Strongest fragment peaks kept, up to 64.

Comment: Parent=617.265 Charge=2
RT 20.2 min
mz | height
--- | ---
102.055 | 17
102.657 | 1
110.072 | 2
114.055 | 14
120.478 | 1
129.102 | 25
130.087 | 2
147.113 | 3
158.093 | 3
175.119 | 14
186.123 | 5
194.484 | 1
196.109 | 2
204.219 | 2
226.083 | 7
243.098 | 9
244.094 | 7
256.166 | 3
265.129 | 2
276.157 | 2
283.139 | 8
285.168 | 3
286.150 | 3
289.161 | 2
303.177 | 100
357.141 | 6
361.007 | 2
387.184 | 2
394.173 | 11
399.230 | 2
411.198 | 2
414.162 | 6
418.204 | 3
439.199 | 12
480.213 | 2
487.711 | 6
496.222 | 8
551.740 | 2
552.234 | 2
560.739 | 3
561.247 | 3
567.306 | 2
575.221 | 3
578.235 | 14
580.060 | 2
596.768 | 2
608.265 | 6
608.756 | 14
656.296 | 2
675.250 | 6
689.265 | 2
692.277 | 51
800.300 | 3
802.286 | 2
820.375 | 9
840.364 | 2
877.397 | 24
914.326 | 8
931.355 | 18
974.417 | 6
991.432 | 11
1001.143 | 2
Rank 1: [Acetyl]-AENGKNC[Carbamidomethyl]DQR, probability 0.99
Modified residues: acetylation on the N-terminus and carbamidomethylation on C7
Chemical formula: C46H76N18O20S
Explained intensity: 80%
Bond coverage: 9 of 9
From protein: Vacuole membrane protein 1 (VMP1, Q96GC9)
Position in protein: 2-11
Species: Homo sapiens
Observed mass: 1232.515 Da
Order not shown by the fragments: none
Identified fragments: immonium E = 102.055, b(1) = 114.055, y(1)-NH3 = 158.093, y(1) = 175.119, int GK = 186.123, int EN-H2O = 226.083, b(2) = 243.098, int EN = 244.094, y(2)-H2O = 285.168, y(2)-NH3 = 286.150, y(2) = 303.177, b(3) = 357.141, b(4) = 414.162, y(3) = 418.204, y(7)++ = 439.199, y(8)-NH3++ = 487.711, y(8)++ = 496.222, y(9)-H2O++ = 551.740, y(9)-NH3++ = 552.234, y(9)++ = 560.739, y(4) = 578.235, p-H2O++ = 608.265, p-NH3++ = 608.756, b(6) = 656.296, y(5)-NH3 = 675.250, y(5) = 692.277, y(6) = 820.375, y(7) = 877.397, b(8)-NH3 = 914.326, b(8) = 931.355, y(8)-NH3 = 974.417, y(8) = 991.432

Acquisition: The sample was obtained from Homo sapiens. Sample details: material: cell line; strain: PEO4. For digestion, trypsin was used. Ion dissociation was performed by HCD.